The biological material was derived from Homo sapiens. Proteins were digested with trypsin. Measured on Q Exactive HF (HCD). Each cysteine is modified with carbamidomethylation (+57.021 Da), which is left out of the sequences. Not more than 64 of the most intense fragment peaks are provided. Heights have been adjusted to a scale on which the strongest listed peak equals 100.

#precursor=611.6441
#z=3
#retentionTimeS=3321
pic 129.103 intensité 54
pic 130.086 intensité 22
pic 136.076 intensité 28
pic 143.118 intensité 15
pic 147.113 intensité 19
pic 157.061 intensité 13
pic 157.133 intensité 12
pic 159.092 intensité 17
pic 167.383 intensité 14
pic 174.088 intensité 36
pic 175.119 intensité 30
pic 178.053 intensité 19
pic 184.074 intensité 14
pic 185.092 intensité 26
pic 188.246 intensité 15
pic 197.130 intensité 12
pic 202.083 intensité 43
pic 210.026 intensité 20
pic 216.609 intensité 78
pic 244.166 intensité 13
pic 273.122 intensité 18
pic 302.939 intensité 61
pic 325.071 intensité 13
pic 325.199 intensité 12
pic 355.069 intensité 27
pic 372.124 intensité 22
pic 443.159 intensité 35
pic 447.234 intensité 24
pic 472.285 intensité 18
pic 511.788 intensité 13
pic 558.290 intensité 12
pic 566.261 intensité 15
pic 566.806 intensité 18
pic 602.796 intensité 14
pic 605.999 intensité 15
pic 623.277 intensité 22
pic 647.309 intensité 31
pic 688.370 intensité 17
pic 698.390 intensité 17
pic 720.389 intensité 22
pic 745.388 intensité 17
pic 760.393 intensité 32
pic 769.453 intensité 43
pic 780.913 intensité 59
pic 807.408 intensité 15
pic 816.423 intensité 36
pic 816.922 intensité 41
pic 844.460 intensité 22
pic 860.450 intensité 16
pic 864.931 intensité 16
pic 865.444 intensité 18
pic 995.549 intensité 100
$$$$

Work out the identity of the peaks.
y1 +R: 175.119
y4 +PLS: 472.285
y7 +PSL: 769.453
y9 +PE: 995.549
y10^2 +H: 566.806
y13^2 +DLE: 745.388
y14^2 +A: 780.913
y15^2 +A: 816.423
b2 +NS: 202.083
b3 +A: 273.122
y10-NH3^2: 558.290
y15-H2O^2: 807.408
b2-H2O: 184.074
a2: 174.088
y15^2 iso1: 816.922

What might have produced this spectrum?
NSAADLEHPEPSLPLSR (99%)

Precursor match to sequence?
The theoretical m/z is 611.6428, which gives an error of +2.2 ppm.

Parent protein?
Msx2-interacting protein (SPEN, Q96T58), residues 1882 to 1898.

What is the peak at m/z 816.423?
The peak at m/z 816.423 comes from y15^2, that is, the last 15 residues (AADLEHPEPSLPLSR), charge 2+.

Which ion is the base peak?
At m/z 995.549 the ion is y9, which denotes the last 9 residues (PEPSLPLSR), charge 1+.